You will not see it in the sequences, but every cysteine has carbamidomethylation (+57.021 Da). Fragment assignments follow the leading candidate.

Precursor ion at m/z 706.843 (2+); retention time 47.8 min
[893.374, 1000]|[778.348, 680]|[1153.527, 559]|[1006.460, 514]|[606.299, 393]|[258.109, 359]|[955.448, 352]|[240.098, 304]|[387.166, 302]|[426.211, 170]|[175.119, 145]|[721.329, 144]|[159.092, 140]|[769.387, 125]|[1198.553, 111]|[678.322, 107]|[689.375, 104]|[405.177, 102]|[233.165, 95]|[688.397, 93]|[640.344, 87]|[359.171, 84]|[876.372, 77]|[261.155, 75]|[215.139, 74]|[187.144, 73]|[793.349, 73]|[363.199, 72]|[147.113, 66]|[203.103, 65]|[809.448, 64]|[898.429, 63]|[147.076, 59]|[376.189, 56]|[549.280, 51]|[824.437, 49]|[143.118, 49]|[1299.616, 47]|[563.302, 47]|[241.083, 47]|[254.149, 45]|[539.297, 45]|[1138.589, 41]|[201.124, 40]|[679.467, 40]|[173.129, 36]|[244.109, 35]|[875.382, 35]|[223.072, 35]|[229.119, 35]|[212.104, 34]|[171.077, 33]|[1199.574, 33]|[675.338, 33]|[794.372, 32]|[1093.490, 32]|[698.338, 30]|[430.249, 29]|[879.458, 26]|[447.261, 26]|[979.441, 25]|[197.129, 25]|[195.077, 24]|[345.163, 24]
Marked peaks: 175.119 (y1), 426.211 (y4), 539.297 (y5), 640.344 (y6), 769.387 (y7), 898.429 (y8), 955.448 (y9), 1198.553 (y11), 1299.616 (y12), 215.139 (b2), 376.189 (y7-H2O++), 197.129 (b2-H2O), 254.149 (b3-H2O), 187.144 (a2), 698.338 (p-NH3++), 159.092 (imm(W))
Peptide: ITGWGEETLPD(-18.01)GR
Assignment confidence: high, 85%
Calculated monoisotopic mass: 1411.6732 Da | Share of listed intensity explained: 20% | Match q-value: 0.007 | Taxon: Homo sapiens | Precursor neutral mass: 1411.671 Da

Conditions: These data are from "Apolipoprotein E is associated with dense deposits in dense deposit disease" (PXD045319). Derived from Homo sapiens. The study compares the glomerular proteome of two forms of C3 glomerulopathy, dense deposit disease and C3 glomerulonephritis, to explain why deposits appear dense only in dense deposit disease. Glomeruli were laser-microdissected from kidney biopsies of patient cases and controls and analysed by label-free LC-MS/MS. Protease for the digest: trypsin.